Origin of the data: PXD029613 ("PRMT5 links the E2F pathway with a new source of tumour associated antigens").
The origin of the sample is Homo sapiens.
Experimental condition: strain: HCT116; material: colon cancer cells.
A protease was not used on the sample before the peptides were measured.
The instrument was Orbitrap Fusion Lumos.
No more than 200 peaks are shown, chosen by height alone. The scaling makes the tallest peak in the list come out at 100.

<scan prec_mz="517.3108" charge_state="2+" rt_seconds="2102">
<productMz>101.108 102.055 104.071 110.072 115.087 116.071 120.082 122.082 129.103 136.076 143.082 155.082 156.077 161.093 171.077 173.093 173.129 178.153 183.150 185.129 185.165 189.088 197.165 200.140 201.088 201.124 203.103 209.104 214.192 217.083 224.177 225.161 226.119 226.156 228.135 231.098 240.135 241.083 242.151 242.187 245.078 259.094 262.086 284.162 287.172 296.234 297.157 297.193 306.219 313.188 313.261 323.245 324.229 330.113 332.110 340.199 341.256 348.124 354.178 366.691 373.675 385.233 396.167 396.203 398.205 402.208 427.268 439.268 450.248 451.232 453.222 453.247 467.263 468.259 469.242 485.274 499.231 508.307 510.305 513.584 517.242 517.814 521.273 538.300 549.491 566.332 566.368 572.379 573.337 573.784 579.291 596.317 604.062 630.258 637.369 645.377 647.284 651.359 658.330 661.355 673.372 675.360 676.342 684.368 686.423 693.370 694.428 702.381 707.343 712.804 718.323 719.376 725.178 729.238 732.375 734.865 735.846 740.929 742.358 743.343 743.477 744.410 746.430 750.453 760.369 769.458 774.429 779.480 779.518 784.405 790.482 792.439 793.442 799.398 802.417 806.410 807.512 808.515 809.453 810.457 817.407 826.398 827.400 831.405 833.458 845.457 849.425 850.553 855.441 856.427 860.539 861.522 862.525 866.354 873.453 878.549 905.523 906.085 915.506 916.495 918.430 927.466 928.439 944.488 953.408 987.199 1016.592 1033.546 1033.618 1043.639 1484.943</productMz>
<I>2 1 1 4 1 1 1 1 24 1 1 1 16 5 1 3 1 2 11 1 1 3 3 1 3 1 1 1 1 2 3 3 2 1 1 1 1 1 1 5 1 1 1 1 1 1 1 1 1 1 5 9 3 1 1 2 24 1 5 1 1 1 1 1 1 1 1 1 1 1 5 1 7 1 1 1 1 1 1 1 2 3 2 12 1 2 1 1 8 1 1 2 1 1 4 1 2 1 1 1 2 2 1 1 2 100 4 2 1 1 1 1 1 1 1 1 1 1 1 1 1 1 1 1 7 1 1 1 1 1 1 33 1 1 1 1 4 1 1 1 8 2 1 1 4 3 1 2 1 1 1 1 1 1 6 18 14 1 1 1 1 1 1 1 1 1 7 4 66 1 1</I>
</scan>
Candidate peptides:
#1 KLVPQQLAH (99%)
Modifications: none
Elemental formula: C47H80N14O12
Matched intensity: 65%
Bond coverage: 8 of 8
Protein match: Cytochrome c oxidase subunit 5B, mitochondrial (COX5B, P10606)
Residues: 121-129
Protein's organism: Homo sapiens
Fragment annotation: y1 (156.077); y3 (340.199); y4 (468.259); y5 (596.317); y6 (693.370); y7 (792.439); y8 (905.523); b2 (242.187); b3 (341.256); b5 (566.368); b6 (694.428); b7 (807.512); b8 (878.549); y2-18 (209.104); y4-18 (450.248); y4-17 (451.232); y4-17^2 (226.119); y5-17 (579.291); y6-17 (676.342); b2-18 (224.177); b2-17 (225.161); b3-18 (323.245); b3-17 (324.229); b7-17 (790.482); b8-18 (860.539); b8-17 (861.522); a1 (101.108); a2 (214.192); a3 (313.261); a7 (779.518); a8 (850.553); precursor-18^2 (508.307); precursor (1033.618); internal LA (185.129); internal QL (242.151); internal QLA (313.188); internal PQQ (354.178); internal VPQQ (453.247); internal PQQL (467.263); internal PQQLA (538.300); immonium H (110.072); y7 iso1 (793.442); b7 iso1 (808.515); b8-17 iso1 (862.525)